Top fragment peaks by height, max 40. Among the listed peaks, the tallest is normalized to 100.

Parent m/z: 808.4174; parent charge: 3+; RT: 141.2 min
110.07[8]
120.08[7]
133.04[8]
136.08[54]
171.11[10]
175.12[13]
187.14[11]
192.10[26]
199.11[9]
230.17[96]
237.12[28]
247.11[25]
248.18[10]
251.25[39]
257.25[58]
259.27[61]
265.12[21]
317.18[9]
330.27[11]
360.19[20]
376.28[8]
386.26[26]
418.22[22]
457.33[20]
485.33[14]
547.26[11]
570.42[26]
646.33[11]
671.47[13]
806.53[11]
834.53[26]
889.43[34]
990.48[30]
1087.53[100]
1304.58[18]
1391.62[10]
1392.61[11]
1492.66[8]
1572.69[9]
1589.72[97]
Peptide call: YTLVK(+229.16)PTSGC(+57.02)PTGWVEGWR, probability 99%
Mods: a TMT 6/10/11-plex tag on K5 and carbamidomethylation on C10; Molecular formula: C108[13C]4H168N27[15N]O30S; Theoretical neutral mass: 2422.2306 Da; Intensity explained: 71%; Bonds covered: 12 of 18; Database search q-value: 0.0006; From protein: Apextrin C-terminal domain-containing protein (MGAL_10B090758, A0A8B6ER85); Organism: Mytilus galloprovincialis; Observed mass: 2422.230 Da
Labelled peaks:
ion	m/z
y1	175.12
y3	418.22
y4	547.26
y5	646.33
y7	889.43
y8	990.48
y9	1087.53
y11	1304.58
y12	1391.62
y13	1492.66
y14	1589.72
b2	265.12
b5	834.53
y14-NH3	1572.69
b2-H2O	247.11
b3-H2O	360.19
a2	237.12
a5	806.53
internal PT-CO	171.11
internal PT	199.11
internal VK(+229.16)	457.33
internal LVK(+229.16)	570.42
internal TLVK(+229.16)	671.47
Imm-C(cam)	133.04
Imm-Y	136.08
intact tag	230.17

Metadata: Sample origin: Mytilus galloprovincialis. Recorded for this sample: run type: fraction series; material: gills; mixed conditions: control, solvent control (acetone) and TDCPP 10 µg/L at 7 and 28 days; extract: high pH reversed-phase peptide fraction; fraction: fraction 7. Proteins were proteolysed with trypsin. The instrument in this experiment was LTQ Orbitrap Elite.